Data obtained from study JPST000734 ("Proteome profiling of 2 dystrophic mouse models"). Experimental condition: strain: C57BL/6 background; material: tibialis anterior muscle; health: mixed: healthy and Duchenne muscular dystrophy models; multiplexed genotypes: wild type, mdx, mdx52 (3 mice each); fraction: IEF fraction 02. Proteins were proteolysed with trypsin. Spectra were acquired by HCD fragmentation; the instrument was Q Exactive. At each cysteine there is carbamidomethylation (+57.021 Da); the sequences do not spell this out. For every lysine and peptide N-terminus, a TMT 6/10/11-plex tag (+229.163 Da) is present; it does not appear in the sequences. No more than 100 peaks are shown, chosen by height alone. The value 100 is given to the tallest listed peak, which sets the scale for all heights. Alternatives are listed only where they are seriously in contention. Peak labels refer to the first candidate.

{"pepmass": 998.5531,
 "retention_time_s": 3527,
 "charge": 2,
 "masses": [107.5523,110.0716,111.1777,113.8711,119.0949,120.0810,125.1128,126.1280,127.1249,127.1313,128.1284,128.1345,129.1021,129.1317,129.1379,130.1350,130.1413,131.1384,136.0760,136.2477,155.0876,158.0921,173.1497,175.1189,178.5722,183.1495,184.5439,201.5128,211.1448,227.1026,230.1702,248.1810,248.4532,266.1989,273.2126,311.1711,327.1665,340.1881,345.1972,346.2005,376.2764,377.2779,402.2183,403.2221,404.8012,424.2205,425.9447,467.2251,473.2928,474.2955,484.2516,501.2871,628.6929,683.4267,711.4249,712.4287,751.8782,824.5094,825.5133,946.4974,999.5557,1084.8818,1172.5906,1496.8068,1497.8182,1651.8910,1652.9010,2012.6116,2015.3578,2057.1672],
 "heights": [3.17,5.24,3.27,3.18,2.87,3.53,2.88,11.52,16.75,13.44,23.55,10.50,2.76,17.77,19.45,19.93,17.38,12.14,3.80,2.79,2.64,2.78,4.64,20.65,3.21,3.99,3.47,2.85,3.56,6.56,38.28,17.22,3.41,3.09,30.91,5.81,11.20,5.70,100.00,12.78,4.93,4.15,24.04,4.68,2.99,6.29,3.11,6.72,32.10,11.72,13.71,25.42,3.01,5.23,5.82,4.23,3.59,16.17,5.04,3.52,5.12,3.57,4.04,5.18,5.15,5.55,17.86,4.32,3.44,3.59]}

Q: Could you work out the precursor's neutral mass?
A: 1995.092 Da, i.e. (m/z − 1.00728) × 2.

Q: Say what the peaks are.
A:
- 126.13: reporter
- 127.12: reporter
- 127.13: reporter
- 128.13: reporter
- 128.13: reporter
- 129.13: reporter
- 129.14: reporter
- 130.14: reporter
- 130.14: reporter
- 131.14: reporter
- 136.08: Imm-Y
- 158.09: y1-NH3
- 175.12: y1
- 183.15: int PL-CO
- 211.14: int PL
- 227.10: int PE
- 230.17: tag ion
- 340.19: int LPE
- 345.20: b1
- 346.20: b1+i
- 402.22: b2
- 403.22: b2+i
- 467.23: y4-NH3
- 473.29: a3
- 474.30: a3+i
- 484.25: y4
- 501.29: b3
- 683.43: a5
- 711.42: b5
- 712.43: b5+i
- 824.51: b6
- 825.51: b6+i
- 946.50: y8
- 1172.59: y10
- 1651.89: y15

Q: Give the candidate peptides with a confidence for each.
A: N[Deamidated]GVPLLPELYSVPPDR (prob. 99%)

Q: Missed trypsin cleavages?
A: No missed sites.

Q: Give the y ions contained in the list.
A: y1, y4, y8, y10 and y15.

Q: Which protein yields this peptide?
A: Phosphorylase b kinase regulatory subunit alpha, skeletal muscle isoform (Phka1, P18826), residues 364 to 379.

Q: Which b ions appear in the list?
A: b1, b2, b3, b5 and b6.